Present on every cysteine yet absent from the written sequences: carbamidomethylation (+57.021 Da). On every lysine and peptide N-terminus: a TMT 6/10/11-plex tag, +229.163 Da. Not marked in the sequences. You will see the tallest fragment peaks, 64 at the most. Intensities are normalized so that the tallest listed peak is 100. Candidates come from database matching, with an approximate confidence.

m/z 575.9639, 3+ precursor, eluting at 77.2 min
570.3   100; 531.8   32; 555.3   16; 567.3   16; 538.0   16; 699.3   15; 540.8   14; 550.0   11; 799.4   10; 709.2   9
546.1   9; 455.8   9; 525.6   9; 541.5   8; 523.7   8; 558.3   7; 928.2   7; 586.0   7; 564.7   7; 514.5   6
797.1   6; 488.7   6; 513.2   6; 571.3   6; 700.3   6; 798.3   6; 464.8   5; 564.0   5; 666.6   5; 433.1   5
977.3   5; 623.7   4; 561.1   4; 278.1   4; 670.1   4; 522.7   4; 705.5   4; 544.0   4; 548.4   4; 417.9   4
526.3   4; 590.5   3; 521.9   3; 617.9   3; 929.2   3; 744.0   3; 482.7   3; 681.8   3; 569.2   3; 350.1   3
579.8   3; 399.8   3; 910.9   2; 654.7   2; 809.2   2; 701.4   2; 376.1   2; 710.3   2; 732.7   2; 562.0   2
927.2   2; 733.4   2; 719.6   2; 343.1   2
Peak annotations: 555.3 -> y4; 670.1 -> y5; 799.4 -> y6; 928.2 -> y7; 343.1 -> b1; 513.2 -> b3; 699.3 -> b4; 531.8 -> b11+++; 538.0 -> y4-NH3; 570.3 -> precursor-H2O+++; 700.3 -> b4 13C; 929.2 -> y7 13C
Possible sequences:
1. IVAWVEEDHREN [high, 99%]
Mass error: +0.8 ppm; Explained intensity: 46%; Backbone bonds with an ion: 8 of 11; Source protein: Dixin (Dixdc1, Q80Y83); Residues: 700-711; Taxon: Mus musculus; Measured neutral mass: 1724.870 Da

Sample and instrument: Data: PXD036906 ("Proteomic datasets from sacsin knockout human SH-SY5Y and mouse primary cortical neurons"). The specimen is from Mus musculus. Cleavage enzyme: trypsin. Tandem mass spectra were obtained by CID. Fragment m/z values are accurate only to about 0.5.